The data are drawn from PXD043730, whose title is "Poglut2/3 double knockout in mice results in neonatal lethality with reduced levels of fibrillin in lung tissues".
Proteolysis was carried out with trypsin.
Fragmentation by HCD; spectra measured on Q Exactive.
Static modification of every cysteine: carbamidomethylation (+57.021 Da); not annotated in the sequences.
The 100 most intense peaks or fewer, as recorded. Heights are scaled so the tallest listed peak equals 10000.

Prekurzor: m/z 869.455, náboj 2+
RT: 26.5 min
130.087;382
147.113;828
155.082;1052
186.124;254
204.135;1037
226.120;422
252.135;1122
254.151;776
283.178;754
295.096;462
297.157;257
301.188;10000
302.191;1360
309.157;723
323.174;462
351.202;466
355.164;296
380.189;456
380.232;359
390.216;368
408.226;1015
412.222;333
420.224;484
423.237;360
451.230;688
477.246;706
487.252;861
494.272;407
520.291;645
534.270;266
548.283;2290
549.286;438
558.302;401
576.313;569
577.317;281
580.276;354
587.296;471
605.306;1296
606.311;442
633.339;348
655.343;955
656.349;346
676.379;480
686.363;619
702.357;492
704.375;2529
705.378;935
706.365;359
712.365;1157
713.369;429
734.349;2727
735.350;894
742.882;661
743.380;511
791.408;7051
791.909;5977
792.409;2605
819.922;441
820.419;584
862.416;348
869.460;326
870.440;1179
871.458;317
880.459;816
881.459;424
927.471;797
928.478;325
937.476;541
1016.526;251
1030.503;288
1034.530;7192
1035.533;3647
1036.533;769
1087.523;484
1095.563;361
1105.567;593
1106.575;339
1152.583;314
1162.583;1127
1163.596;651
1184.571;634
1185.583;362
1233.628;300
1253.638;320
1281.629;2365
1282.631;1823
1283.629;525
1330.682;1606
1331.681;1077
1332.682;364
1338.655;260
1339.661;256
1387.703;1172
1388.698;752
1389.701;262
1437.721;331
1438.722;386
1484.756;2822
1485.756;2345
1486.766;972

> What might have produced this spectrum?
  VGPPGPAGAPGPAGPAGEPGK: confident, 99%

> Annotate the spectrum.
147.113  y1
204.135  y2
301.188  y3
487.252  y5
655.343  y7
712.365  y8
880.459  y10
937.476  y11
1034.530  y12
1105.567  y13
1162.583  y14
1233.628  y15
1330.682  y16
1387.703  y17
1484.756  y18
742.882  y18^2
791.408  y19^2
819.922  y20^2
254.151  b3
351.202  b4
408.226  b5
576.313  b7
633.339  b8
704.375  b9
1437.721  b18
130.087  y1-NH3
186.124  y2-H2O
283.178  y3-H2O
412.222  y4-H2O
1016.526  y12-H2O
390.216  b5-H2O
558.302  b7-H2O
686.363  b9-H2O
380.232  a5
676.379  a9
155.082  internal GP
226.120  internal GPA
252.135  internal GPP
297.157  internal PAGA
309.157  internal GPPG
323.174  internal PGPA
355.164  internal PAGE
420.224  internal PPGPA
451.230  internal PGPAGA
477.246  internal PPGPAG
302.191  y3 13C
577.317  b7 13C
656.349  y7 13C
705.378  b9 13C
713.369  y8 13C
743.380  y18^2 13C
791.909  y19^2 13C
792.409  y19^2 13C2
820.419  y20^2 13C
881.459  y10 13C
1035.533  y12 13C
1036.533  y12 13C2
1106.575  y13 13C
1163.596  y14 13C
1331.681  y16 13C
1332.682  y16 13C2
1388.698  y17 13C
1389.701  y17 13C2
1438.722  b18 13C
1485.756  y18 13C
1486.766  y18 13C2